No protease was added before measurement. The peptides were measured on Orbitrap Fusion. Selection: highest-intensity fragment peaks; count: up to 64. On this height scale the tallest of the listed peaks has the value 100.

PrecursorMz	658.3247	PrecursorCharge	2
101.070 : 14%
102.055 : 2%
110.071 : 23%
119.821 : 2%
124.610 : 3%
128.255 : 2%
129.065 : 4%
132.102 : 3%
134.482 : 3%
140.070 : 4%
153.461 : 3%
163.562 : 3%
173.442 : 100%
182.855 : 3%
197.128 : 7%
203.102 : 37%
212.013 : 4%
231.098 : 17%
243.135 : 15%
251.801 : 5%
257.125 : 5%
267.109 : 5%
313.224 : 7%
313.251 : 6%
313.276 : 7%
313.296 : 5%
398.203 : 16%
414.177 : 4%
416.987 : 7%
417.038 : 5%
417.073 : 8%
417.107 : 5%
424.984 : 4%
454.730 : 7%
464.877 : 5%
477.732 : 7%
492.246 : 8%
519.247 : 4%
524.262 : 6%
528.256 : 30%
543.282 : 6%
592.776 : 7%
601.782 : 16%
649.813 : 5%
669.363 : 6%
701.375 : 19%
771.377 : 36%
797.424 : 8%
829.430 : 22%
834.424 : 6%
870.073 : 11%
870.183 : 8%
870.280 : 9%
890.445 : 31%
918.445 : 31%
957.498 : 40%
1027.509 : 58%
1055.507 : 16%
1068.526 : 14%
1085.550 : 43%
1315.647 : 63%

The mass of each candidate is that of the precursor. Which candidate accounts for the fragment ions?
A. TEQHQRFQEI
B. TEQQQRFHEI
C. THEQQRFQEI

B. b and y ions that find a matching peak: 8 for A, 13 for B and 4 for C.

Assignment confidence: very high
Peaks accounted for:
mz,ion
1315.647,precursor
1027.509,a8
1085.550,y8
957.498,y7
203.102,a2
771.377,b6
890.445,a7
918.445,b7
528.256,b8^2+
110.071,imm H
829.430,y6
701.375,y5
231.098,b2
398.203,y3
1055.507,b8
243.135,y2-H2O
101.070,imm Q
1068.526,y8-NH3
592.776,b9^2+
543.282,y8^2+
257.125,internal QQ
267.109,internal HE
649.813,precursor-NH3^2+
519.247,b8-H2O^2+
414.177,internal FHE
132.102,y1
102.055,imm E